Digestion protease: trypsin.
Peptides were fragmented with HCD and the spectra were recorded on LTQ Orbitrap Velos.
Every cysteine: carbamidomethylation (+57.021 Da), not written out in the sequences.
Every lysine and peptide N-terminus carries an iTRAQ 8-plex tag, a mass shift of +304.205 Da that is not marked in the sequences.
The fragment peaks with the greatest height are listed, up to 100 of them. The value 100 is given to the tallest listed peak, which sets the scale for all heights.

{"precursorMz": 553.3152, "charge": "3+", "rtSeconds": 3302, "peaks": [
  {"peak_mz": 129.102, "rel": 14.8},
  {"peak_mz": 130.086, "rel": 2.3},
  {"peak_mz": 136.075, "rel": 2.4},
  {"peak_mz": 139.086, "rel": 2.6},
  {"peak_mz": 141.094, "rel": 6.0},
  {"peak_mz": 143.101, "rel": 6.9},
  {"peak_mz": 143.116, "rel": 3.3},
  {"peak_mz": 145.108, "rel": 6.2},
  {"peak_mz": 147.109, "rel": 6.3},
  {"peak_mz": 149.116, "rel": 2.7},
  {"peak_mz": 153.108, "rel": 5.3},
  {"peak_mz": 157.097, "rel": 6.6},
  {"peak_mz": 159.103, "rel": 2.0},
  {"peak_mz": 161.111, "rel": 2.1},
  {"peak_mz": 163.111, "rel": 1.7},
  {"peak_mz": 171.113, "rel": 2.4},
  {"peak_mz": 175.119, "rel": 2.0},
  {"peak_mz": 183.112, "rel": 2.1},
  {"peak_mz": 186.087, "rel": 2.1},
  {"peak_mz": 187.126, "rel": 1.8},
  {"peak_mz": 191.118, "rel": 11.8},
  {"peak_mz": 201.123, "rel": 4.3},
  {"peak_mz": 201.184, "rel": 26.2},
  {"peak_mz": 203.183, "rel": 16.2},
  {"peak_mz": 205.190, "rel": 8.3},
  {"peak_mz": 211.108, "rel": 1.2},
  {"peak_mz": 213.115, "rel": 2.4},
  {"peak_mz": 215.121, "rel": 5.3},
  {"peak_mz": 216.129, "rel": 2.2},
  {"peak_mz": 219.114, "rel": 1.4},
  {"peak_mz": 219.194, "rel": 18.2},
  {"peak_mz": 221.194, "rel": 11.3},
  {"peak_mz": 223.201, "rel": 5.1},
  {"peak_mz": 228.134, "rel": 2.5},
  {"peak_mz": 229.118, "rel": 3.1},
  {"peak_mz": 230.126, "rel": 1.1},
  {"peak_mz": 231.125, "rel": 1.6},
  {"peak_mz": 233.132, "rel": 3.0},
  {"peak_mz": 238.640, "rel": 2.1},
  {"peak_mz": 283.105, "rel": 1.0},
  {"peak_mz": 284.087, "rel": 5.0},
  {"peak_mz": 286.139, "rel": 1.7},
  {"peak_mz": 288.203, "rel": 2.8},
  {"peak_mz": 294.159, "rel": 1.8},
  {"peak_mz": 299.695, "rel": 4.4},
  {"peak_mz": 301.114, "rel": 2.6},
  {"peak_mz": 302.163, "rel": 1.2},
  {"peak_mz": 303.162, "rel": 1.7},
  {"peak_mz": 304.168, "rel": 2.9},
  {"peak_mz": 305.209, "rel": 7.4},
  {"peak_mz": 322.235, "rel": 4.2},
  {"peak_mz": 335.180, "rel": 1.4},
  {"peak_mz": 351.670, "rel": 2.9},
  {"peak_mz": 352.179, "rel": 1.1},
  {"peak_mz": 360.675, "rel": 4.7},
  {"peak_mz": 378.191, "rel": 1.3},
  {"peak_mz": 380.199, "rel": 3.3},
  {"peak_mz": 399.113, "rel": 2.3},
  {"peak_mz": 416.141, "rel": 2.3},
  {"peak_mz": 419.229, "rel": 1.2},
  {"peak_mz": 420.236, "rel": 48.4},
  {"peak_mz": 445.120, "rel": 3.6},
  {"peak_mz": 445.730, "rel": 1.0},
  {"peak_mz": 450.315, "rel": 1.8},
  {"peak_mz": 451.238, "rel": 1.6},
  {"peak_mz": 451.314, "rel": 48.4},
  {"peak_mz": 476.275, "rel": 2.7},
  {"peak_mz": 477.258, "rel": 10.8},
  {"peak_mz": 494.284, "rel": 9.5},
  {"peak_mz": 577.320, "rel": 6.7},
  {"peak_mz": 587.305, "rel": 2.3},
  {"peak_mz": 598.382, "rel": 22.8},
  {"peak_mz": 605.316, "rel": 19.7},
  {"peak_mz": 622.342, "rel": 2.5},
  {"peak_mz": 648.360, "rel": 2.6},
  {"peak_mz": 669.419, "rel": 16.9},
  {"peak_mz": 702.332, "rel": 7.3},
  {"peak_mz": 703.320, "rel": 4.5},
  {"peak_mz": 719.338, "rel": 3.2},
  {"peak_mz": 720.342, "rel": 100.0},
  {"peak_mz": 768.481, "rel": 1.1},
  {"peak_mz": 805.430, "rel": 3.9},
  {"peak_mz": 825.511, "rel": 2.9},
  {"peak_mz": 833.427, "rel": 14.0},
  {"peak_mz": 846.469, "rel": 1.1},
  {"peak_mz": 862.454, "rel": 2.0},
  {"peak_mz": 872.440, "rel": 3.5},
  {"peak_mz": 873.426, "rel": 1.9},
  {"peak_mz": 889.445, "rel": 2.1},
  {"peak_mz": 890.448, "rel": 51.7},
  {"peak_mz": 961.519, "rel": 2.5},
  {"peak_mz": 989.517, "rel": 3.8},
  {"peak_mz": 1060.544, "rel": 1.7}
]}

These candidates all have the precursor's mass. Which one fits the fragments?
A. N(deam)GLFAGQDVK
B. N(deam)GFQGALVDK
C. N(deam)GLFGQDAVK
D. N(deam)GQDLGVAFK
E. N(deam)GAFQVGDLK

Choice D, N(deam)GQDLGVAFK. The matched b and y ions number 3 for A, 3 for B, 3 for C, 14 for D and 3 for E.

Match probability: 99%
Marked peaks: int(GV-CO) (129.102) | int(LG-CO) (143.116) | int(GV) (157.097) | int(LG) (171.113) | int(GQ) (186.087) | int(AF-CO) (191.118) | int(DL-CO) (201.123) | int(AF) (219.114) | int(GVA) (228.134) | int(DL) (229.118) | int(DLG) (286.139) | y2²⁺ (299.695) | int(GQD) (301.114) | cleaved tag (305.209) | b1 (420.236) | y1 (451.314) | b2 (477.258) | a3 (577.320) | b3-H2O (587.305) | y2 (598.382) | b3 (605.316) | y3 (669.419) | b4-H2O (702.332) | b4-NH3 (703.320) | b4 (720.342) | y4 (768.481) | a5 (805.430) | y5 (825.511) | b5 (833.427) | a6 (862.454) | b6-H2O (872.440) | b6-NH3 (873.426) | b6 (890.448) | a7 (961.519) | b7 (989.517) | b8 (1060.544)